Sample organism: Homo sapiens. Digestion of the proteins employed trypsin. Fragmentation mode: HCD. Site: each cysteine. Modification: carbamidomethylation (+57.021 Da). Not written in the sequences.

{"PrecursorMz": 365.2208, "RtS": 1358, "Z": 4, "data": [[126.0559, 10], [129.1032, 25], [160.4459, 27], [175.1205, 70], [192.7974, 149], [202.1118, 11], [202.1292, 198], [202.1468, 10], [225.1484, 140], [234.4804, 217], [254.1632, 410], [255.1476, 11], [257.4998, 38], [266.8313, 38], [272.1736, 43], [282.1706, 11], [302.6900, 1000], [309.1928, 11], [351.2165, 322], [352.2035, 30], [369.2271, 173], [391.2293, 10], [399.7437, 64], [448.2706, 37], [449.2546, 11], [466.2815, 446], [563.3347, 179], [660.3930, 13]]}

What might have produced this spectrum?
1. RRPPPPPPPPPPR: 99%

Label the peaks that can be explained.
175.1205 -> y1, 202.1292 -> b5+++, 234.4804 -> b6+++, 254.1632 -> b4++, 255.1476 -> y2-NH3, 266.8313 -> b7+++, 272.1736 -> y2, 282.1706 -> y5++, 302.6900 -> b5++, 351.2165 -> b6++, 352.2035 -> y3-NH3, 369.2271 -> y3, 391.2293 -> b7-NH3++, 399.7437 -> b7++, 448.2706 -> b8++, 449.2546 -> y4-NH3, 466.2815 -> y4, 563.3347 -> y5, 660.3930 -> y6

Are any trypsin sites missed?
No cut occurred after R1, so the count is 1.

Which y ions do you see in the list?
y1, y2, y3, y4, y5 and y6.

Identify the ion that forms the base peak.
The m/z 302.6900 peak is b5++, meaning the first 5 residues (RRPPP), charge 2+.